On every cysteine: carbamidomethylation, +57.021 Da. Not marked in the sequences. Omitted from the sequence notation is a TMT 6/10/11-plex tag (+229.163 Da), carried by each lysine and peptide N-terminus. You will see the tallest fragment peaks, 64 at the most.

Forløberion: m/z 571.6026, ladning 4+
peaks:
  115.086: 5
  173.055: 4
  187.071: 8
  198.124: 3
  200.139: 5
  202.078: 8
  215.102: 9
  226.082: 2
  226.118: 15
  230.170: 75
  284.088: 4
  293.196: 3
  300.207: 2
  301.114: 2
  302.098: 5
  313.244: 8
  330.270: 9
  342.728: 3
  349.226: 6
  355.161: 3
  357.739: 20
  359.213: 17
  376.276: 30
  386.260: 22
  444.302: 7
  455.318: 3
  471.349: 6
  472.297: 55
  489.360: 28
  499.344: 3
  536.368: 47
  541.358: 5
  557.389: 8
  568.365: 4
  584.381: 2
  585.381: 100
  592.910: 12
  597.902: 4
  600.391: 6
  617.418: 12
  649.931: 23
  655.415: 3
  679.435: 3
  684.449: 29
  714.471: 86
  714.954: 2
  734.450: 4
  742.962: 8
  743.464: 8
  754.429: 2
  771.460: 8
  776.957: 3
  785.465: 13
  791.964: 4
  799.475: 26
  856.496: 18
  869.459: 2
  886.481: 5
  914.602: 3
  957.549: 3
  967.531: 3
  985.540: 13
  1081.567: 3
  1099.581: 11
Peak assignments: [(376.276, "y1"), (489.360, "y2"), (617.418, "y3"), (714.471, "y4"), (357.739, "y4++"), (536.368, "y5++"), (592.910, "y6++"), (649.931, "y7++"), (742.962, "y9++"), (359.213, "b1"), (472.297, "b2"), (585.381, "b3"), (684.449, "b4"), (799.475, "b5"), (856.496, "b6"), (985.540, "b7"), (1099.581, "b8"), (785.465, "b10++"), (471.349, "y2-H2O"), (600.391, "y3-NH3"), (349.226, "y4-NH3++"), (734.450, "y9-NH3++"), (791.964, "y10-NH3++"), (967.531, "b7-H2O"), (1081.567, "b8-H2O"), (776.957, "b10-NH3++"), (444.302, "a2"), (557.389, "a3"), (957.549, "a7"), (173.055, "int DG"), (187.071, "int GE"), (198.124, "int PQ-CO"), (215.102, "int VD"), (226.118, "int PQ"), (284.088, "int DGE-H2O"), (301.114, "int GEN"), (302.098, "int DGE"), (455.318, "int KP"), (230.170, "cleaved tag"), (743.464, "y9++ M+1")]
Possible identities:
1) EILVDGENIKPQIK: 99%
Mods: only the fixed ones | Cleavages seen: 13 of 13 | Order not shown by the fragments: none

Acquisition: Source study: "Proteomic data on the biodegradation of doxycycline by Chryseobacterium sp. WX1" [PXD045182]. The sample material stems from Chryseobacterium sp. P567. Sample details: strain: WX1; material: cells; time: 24 h; medium: doxycycline degradation medium. Proteolysis was carried out with trypsin. Fragment spectra were generated by HCD and measured on Orbitrap Exploris 480.